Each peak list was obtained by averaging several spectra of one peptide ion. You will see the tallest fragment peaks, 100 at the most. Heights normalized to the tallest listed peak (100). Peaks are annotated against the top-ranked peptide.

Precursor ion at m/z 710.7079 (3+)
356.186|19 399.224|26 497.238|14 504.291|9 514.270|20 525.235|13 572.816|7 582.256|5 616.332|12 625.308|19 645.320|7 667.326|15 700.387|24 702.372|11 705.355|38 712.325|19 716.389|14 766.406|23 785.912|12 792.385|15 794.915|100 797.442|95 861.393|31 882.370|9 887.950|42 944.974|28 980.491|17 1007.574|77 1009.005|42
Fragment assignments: y(6) 700.387, y(7) +P 797.442, y(7)^2 399.224, y(9) +PL 1007.574, y(9)^2 504.291, y(10)^2 +H 572.816, y(11)^2 +S 616.332, y(14)^2 +TQA 766.406, y(15)^2 +G 794.915, y(16)^2 +W 887.950, y(17)^2 +N 944.974, y(18)^2 +A 980.491, y(19)^2 +G 1009.005, b(4) 356.186, b(13)^2 667.326, y(15)-H2O^2 785.912, b(5)-NH3 525.235, b(6)-NH3 582.256
Peptide matches:
1. IGANWGTQASHPLPPETVVR | 0.99
Modified residues: none | Elemental formula: C95H148N28O28 | Calculated monoisotopic mass: 2129.1018 Da | Intensity explained: 74% | Backbone bonds with an ion: 11 of 19

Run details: The sample was sourced from Zea mays. Fragmentation: CID.